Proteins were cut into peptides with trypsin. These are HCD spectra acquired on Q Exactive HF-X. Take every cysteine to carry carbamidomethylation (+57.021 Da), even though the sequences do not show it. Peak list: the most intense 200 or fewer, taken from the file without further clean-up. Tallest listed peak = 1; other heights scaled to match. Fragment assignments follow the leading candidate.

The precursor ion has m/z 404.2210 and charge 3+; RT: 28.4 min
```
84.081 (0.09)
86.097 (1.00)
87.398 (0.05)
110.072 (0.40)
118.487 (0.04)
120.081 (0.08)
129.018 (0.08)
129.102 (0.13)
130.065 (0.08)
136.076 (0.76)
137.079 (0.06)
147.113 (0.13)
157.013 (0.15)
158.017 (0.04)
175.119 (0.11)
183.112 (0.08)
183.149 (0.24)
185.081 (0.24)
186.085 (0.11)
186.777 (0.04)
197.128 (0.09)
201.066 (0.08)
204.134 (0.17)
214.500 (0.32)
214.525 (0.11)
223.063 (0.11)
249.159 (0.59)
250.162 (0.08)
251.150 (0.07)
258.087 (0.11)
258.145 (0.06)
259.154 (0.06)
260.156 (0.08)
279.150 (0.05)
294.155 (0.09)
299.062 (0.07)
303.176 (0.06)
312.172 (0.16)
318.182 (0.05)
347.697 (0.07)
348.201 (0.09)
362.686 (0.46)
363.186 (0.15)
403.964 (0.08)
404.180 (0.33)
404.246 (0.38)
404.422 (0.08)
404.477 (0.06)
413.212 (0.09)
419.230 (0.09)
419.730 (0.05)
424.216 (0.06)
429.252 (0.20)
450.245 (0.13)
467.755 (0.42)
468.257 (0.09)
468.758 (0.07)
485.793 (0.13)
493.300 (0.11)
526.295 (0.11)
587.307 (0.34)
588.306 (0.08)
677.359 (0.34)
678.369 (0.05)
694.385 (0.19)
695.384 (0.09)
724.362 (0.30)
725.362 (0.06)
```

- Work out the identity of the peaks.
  [(175.12, "y1 +R"), (303.18, "y2 +Q"), (450.25, "y3 +F"), (587.31, "y4 +H"), (294.16, "y4²⁺"), (724.36, "y5 +H"), (362.69, "y5²⁺"), (419.23, "y6²⁺ +I"), (467.76, "y7²⁺ +P"), (312.17, "y7³⁺"), (249.16, "a2"), (251.15, "int IH"), (348.20, "int PIH"), (86.10, "imm(L/I)"), (110.07, "imm(H)"), (120.08, "imm(F)"), (136.08, "imm(Y)"), (137.08, "imm(Y) isotope"), (250.16, "a2 isotope"), (363.19, "y5²⁺ isotope"), (419.73, "y6²⁺ isotope"), (468.26, "y7²⁺ isotope"), (468.76, "y7²⁺ 2nd isotope"), (588.31, "y4 isotope"), (725.36, "y5 isotope")]

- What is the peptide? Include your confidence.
  YIPIHHFQR
Assignment confidence: 99%